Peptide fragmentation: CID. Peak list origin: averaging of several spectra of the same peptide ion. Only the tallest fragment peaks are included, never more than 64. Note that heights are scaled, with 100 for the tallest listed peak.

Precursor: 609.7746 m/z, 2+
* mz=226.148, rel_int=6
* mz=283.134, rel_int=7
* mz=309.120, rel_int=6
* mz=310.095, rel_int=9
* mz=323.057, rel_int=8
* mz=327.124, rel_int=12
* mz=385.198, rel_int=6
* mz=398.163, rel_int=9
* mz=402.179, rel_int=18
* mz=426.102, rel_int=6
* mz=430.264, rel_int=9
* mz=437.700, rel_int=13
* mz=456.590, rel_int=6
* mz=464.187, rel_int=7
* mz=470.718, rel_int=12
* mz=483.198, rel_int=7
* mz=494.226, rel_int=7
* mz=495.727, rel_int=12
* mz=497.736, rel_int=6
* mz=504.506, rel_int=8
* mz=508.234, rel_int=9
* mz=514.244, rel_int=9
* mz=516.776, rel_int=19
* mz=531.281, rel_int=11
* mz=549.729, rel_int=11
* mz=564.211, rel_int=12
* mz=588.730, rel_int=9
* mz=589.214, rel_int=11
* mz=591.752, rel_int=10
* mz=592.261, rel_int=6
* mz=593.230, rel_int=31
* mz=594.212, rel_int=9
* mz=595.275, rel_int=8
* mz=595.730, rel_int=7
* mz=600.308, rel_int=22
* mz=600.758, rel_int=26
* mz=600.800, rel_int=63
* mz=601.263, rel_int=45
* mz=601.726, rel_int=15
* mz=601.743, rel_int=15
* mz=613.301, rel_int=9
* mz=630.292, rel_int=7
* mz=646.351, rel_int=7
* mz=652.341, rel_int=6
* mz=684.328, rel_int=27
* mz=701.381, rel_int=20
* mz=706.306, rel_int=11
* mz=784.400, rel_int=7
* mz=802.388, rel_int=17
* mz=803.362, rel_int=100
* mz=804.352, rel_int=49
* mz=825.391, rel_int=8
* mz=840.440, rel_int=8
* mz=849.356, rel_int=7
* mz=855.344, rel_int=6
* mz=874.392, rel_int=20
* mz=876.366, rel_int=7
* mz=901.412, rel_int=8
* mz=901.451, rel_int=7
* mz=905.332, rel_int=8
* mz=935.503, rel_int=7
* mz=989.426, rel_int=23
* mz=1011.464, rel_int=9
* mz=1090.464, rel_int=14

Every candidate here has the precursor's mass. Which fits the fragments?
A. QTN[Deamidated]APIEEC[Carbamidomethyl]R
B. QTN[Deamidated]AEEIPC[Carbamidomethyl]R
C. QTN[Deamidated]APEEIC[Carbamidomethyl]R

The answer is A. The matched b and y ions number 9 for A, 6 for B and 7 for C.

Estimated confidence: 0.98
Fragment annotation: 803.362 = y6 | 804.352 = y6 M+1 | 601.263 = parent-NH3 2+ | 593.230 = y4 | 600.758 = parent-H2O 2+ | 989.426 = y8 | 874.392 = y7 | 402.179 = y6 2+ | 1090.464 = y9 | 437.700 = y7 2+ | 327.124 = b3-H2O | 706.306 = y5 | 398.163 = b4-H2O | 464.187 = y3